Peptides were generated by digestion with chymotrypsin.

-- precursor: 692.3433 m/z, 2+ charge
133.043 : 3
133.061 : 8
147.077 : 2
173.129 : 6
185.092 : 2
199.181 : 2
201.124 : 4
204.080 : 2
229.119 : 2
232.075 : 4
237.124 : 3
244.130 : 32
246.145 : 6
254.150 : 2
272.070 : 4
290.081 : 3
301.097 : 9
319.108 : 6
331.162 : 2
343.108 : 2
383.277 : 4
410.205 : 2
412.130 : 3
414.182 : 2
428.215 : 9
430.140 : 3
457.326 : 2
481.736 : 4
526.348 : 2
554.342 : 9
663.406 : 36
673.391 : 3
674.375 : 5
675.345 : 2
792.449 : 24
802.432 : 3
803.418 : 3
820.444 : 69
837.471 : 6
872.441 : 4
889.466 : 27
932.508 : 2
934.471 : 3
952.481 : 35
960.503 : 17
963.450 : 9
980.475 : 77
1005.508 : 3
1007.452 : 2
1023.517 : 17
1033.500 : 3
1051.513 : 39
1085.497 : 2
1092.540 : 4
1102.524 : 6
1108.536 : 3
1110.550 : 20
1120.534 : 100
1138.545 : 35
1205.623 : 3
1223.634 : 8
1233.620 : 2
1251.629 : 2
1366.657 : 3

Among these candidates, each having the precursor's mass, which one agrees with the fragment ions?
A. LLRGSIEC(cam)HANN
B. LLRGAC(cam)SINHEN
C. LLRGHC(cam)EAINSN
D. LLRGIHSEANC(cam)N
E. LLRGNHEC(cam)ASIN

E
Per candidate, the matched b and y ions number 3 for A, 3 for B, 3 for C, 3 for D and 9 for E.

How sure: 0.90
Alternatives: ILRGNHEC(cam)ASIN, 0.05
Peaks accounted for, taking the likeliest candidate: 133.04 imm(C(cam)), 133.06 y1, 173.13 internal-SI-CO, 199.18 a2, 201.12 internal-SI, 204.08 internal-C(cam)A-CO, 229.12 y2-NH3, 232.08 internal-C(cam)A, 246.15 y2, 272.07 internal-EC(cam)-H2O, 290.08 internal-EC(cam), 301.10 internal-C(cam)AS-H2O, 319.11 internal-C(cam)AS, 383.28 b3, 481.74 b8-H2O++, 526.35 a5, 554.34 b5, 673.39 b6-H2O, 674.38 b6-NH3, 792.45 a7, 802.43 b7-H2O, 803.42 b7-NH3, 820.44 b7, 952.48 a8, 963.45 b8-NH3, 980.48 b8, 1023.52 a9, 1033.50 b9-H2O, 1051.51 b9, 1110.55 a10, 1120.53 b10-H2O, 1138.55 b10, 1223.63 a11, 1233.62 b11-H2O, 1251.63 b11